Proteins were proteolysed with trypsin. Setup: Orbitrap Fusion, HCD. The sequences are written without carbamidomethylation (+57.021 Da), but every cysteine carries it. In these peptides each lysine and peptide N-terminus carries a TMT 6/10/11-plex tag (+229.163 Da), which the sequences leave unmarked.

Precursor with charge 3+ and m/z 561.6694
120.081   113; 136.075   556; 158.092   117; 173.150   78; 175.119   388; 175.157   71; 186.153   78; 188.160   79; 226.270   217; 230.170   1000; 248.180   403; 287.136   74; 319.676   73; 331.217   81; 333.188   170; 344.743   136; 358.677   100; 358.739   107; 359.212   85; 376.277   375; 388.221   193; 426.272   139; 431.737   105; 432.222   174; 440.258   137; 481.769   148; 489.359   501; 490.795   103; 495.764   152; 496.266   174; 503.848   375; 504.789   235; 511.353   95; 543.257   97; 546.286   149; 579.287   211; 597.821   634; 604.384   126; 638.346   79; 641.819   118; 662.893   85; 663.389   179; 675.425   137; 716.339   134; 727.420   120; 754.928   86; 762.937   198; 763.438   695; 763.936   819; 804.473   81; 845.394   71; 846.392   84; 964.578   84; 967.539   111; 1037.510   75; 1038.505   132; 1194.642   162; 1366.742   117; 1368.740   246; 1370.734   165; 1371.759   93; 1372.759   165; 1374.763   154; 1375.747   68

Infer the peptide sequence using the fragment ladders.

At charge 3+, a precursor m/z of 561.6694 gives a neutral mass of 1681.986 Da.

y ions in order from the C-terminus, measured from water plus a proton (19.018):
y1 376.277: +357.259 = K(+229.16)
y2 489.359: +113.082 = L/I
y3 604.384: +115.025 = D
y4 675.425: +71.041 = A
y5 804.473: +129.048 = E
y6 967.539: +163.066 = Y
From the last y ion to the intact peptide (MH+): 715.45 = possibly E + K(+229.16), after taking off the terminal +229.16 (order not shown)

The b series goes from the N-terminus, and its starting value is a proton (1.007):
b1 359.212: +358.205 = E with the terminal +229.16
b(n) 1194.642: +835.430 = a stretch that the mass alone does not identify
How far from the last b ion to MH+ minus water? 470.34 = possibly K(+229.16) + L/I (order not shown)

Joining the ladders at b 359.212 and y 967.539: 357.25 = K(+229.16)

The peptide assignment is EKYEADLK, for which the calculated mass is 1681.986 Da. The ladders do not distinguish L from I.

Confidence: secure, 99%
Assigned peaks:
- y1, 376.277
- y2, 489.359
- y3, 604.384
- y4, 675.425
- y5, 804.473
- y6, 967.539
- y7^2, 662.893
- b1, 359.212
- b2^2, 358.739
- b4^2, 504.789
- b6, 1194.642
- b6^2, 597.821
- a1, 331.217
- immonium Y, 136.075
- cleaved tag, 230.170